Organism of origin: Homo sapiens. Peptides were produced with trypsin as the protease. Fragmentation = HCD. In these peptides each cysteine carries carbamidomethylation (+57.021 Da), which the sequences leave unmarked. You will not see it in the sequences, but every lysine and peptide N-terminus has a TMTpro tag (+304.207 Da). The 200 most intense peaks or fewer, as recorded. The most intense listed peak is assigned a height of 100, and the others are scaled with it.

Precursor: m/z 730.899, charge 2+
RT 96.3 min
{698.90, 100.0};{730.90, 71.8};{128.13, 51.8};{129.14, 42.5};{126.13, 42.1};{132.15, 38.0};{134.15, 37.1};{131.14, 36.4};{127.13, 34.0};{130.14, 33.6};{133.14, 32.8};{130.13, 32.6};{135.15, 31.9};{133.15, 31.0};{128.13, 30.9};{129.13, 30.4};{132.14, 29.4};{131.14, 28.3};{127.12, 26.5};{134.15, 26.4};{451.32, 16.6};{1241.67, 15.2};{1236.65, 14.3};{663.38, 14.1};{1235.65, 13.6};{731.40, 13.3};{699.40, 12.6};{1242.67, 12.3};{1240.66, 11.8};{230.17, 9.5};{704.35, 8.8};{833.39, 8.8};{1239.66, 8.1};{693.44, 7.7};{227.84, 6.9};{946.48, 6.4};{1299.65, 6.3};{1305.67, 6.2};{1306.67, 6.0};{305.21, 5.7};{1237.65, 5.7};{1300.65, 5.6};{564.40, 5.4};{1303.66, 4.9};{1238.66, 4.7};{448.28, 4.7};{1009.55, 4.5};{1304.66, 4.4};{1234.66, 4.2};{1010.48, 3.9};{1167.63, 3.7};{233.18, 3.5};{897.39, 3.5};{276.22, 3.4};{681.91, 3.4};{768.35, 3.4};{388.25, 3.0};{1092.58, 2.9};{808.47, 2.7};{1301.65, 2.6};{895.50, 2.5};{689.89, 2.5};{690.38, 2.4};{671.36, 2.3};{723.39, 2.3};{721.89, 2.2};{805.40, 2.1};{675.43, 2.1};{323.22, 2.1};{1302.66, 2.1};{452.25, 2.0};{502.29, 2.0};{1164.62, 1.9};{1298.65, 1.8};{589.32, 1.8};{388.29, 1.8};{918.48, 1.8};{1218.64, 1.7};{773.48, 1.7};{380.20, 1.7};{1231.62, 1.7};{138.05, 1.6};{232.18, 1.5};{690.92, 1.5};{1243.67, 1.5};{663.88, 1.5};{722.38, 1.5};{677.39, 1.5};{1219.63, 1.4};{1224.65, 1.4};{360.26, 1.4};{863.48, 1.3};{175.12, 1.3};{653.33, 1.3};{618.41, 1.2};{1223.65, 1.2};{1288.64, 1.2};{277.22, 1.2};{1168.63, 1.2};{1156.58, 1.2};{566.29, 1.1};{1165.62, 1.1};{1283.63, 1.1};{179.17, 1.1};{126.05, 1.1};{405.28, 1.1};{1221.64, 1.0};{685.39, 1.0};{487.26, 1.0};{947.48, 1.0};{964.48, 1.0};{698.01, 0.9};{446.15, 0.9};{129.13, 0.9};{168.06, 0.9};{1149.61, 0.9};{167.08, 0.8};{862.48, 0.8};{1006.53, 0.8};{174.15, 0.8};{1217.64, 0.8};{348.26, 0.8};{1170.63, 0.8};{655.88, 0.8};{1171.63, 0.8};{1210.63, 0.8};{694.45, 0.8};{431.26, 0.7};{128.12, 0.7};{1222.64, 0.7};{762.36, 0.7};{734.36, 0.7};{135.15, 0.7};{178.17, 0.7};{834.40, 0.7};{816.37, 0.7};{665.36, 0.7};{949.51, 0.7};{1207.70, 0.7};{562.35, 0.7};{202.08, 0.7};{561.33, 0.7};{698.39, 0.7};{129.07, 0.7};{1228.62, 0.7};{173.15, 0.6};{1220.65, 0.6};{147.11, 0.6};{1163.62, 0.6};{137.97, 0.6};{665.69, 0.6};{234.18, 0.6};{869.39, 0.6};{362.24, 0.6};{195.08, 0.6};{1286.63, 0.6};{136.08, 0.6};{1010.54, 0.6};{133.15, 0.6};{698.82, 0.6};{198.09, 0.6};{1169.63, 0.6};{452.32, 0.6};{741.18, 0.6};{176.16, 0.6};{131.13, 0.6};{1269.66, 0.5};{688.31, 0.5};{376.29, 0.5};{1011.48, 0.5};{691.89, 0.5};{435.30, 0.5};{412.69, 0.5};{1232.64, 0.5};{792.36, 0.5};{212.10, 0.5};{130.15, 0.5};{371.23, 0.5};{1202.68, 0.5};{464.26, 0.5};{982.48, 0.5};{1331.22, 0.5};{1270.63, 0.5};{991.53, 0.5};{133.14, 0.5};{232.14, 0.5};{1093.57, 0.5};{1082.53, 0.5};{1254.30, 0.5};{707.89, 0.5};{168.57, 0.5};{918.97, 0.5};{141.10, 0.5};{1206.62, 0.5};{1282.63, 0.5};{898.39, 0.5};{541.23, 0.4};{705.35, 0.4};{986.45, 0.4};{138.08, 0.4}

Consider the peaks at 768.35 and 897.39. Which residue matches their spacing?
Measured gap 129.04 versus residue mass 129.04: a match to glutamate (E).

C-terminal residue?
Lysine [K].

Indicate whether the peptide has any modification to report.
Yes. Modification entry: oxidation on M1.

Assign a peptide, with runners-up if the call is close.
M[Oxidation]NSDEIK, probability 99%

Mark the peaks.
126.13	reporter ion
127.12	reporter ion
127.13	reporter ion
128.12	reporter ion
128.13	reporter ion
128.13	reporter ion
129.13	reporter ion
129.13	reporter ion
129.14	reporter ion
130.13	reporter ion
130.14	reporter ion
130.15	reporter ion
131.13	reporter ion
131.14	reporter ion
131.14	reporter ion
132.14	reporter ion
132.15	reporter ion
133.14	reporter ion
133.14	reporter ion
133.15	reporter ion
133.15	reporter ion
134.15	reporter ion
134.15	reporter ion
135.15	reporter ion
135.15	reporter ion
305.21	tag ion
451.32	y1
452.25	b1
452.32	y1 13C
502.29	b2-CH4SO
564.40	y2
566.29	b2
589.32	b3-CH4SO
653.33	b3
675.43	y3-H2O
693.44	y3
694.45	y3 13C
698.90	precursor-CH4SO 2+
699.40	precursor-CH4SO 2+ 13C
704.35	b4-CH4SO
705.35	b4-CH4SO 13C
721.89	precursor-H2O 2+
722.38	precursor-NH3 2+
730.90	precursor 2+
731.40	precursor 2+ 13C
768.35	b4
808.47	y4
833.39	b5-CH4SO
834.40	b5-CH4SO 13C
869.39	a5
895.50	y5
897.39	b5
898.39	b5 13C
946.48	b6-CH4SO
947.48	b6-CH4SO 13C
982.48	a6
991.53	y6-H2O
1009.55	y6
1010.48	b6
1011.48	b6 13C

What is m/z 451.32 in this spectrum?
The peak at m/z 451.32 is y1: the last residue (K), charge 1+.

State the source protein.
Large subunit GTPase 1 homolog (LSG1, Q9H089), residues 570 to 576.

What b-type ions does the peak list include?
b1, b2, b3, b4, b5 and b6.